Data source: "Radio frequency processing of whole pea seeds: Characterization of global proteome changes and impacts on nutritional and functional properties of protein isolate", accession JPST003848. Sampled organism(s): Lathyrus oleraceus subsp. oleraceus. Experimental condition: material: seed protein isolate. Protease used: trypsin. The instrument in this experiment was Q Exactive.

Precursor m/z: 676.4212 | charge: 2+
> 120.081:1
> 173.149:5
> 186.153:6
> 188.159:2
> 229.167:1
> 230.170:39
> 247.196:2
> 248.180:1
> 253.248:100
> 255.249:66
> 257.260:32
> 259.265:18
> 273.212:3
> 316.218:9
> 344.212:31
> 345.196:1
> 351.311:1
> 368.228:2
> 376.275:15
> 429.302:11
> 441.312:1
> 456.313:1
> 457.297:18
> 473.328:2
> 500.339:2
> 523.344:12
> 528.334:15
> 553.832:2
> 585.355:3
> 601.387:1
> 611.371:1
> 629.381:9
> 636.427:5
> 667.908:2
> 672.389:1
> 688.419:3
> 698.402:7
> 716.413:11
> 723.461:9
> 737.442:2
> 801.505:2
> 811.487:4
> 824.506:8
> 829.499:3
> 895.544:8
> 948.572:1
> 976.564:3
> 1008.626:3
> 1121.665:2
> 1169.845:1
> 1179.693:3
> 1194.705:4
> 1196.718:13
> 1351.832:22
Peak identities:
120.081: immonium F
230.170: cleaved tag
316.218: a1
344.212: b1
376.275: y1
429.302: a2
457.297: b2
500.339: a3
523.344: y2
528.334: b3
601.387: a4
611.371: b4-18
629.381: b4
636.427: y3
667.908: precursor-17^2
688.419: a5
698.402: b5-18
716.413: b5
723.461: y4
801.505: a6
811.487: b6-18
824.506: y5
829.499: b6
895.544: y6
948.572: a7
976.564: b7
1008.626: y7
1351.832: precursor
Possible identities: {"[TMT6plex]-NLATSLFK[TMT6plex]": "high, 99%"}
Modified residues: a TMT 6/10/11-plex tag on the N-terminus and a TMT 6/10/11-plex tag on K8
Calculated mass: 1350.8277 Da
Precursor mass error: +0.1 ppm
Explained intensity: 48%
Cleavages seen: 7 of 7
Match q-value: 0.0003
Protein: 60S ribosomal protein L7a (KIW84_073987, A0A9D4VQZ9)
Protein positions: 132-139
Species: Pisum sativum
Order not shown by the fragments: none